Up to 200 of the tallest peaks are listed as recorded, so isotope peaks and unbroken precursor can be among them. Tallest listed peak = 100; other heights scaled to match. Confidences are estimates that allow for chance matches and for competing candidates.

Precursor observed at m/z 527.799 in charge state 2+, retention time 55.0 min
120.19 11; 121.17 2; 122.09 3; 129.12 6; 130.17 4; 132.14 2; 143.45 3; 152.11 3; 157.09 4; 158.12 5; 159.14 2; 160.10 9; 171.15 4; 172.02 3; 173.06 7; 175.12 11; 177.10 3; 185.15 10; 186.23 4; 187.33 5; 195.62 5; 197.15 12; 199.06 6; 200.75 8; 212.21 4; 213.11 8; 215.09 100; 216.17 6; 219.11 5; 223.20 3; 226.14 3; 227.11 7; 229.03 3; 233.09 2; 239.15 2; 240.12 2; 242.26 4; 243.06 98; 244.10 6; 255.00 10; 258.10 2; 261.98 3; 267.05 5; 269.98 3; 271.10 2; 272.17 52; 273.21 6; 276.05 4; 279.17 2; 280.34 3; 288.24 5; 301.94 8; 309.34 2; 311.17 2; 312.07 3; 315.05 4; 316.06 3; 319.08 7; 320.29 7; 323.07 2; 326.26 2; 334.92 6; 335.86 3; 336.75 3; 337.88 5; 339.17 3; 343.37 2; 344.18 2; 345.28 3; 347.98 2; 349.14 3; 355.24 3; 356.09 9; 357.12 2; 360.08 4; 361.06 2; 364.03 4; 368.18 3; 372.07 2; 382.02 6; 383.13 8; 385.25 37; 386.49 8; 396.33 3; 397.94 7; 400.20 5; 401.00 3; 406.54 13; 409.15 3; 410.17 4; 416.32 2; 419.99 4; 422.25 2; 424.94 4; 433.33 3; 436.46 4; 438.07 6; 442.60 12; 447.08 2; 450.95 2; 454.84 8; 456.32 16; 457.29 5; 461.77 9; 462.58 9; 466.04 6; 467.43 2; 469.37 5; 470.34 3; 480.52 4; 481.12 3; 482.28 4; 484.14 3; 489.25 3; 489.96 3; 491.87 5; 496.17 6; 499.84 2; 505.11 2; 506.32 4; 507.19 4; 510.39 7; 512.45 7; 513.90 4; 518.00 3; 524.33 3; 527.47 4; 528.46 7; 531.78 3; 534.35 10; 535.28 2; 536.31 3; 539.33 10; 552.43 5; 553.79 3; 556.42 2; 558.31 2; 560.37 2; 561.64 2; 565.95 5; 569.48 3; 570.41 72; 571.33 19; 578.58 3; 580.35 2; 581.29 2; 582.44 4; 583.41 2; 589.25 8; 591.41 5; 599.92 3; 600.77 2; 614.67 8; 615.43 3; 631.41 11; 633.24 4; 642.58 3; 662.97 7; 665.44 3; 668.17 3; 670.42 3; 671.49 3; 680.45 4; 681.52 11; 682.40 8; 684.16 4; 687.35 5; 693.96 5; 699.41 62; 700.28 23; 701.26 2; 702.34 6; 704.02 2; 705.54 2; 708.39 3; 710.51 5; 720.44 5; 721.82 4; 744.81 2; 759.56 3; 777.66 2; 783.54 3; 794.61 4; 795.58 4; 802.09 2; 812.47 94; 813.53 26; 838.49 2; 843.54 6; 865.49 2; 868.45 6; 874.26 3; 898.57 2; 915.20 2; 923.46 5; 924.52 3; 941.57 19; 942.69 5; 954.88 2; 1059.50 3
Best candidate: LELENALPR
P(correct): 0.99
Modifications: none; Monoisotopic mass: 1053.5819 Da; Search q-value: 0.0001; Measured neutral mass: 1053.583 Da
Peaks accounted for:
  215.09 a2
  243.06 b2
  812.47 y7
  570.41 y5
  699.41 y6
  272.17 y2
  385.25 y3
  813.53 y7 isotope
  700.28 y6 isotope
  941.57 y8
  571.33 y5 isotope
  456.32 y4
  175.12 y1
  356.09 b3
  942.69 y8 isotope
  670.42 b6
  581.29 b5-H2O
  357.12 b3 isotope

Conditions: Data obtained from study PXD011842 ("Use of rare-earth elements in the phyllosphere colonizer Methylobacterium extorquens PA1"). The analysed material came from Methylorubrum extorquens PA1. Recorded for this sample: strain: PA1; material: bacterial cells. Peptides were produced with trypsin as the protease. Fragment spectra were generated by HCD and measured on Orbitrap Fusion. The fragment scans are low resolution (about ±0.5 m/z).